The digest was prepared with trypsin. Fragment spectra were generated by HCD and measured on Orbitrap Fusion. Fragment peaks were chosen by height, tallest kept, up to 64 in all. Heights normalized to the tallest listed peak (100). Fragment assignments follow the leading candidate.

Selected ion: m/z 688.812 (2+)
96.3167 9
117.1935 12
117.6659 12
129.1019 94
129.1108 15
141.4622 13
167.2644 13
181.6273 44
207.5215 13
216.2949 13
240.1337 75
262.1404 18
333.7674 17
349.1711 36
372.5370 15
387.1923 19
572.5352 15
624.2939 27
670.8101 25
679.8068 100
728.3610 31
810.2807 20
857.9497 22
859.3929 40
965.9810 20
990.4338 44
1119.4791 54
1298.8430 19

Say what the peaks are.
262.1404 → y(2)
349.1711 → y(3)
728.3610 → y(6)
859.3929 → y(7)
990.4338 → y(8)
1119.4791 → y(9)
624.2939 → y(10) 2+
387.1923 → b(3)
129.1019 → y(1)-H2O
240.1337 → b(2)-H2O
679.8068 → p-H2O 2+

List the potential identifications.
EKEMMEHLSDK (confidence 0.99)

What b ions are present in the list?
b3.

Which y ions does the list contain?
y2, y3, y6, y7, y8, y9 and y10.

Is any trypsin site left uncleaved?
Yes, 1: after K2.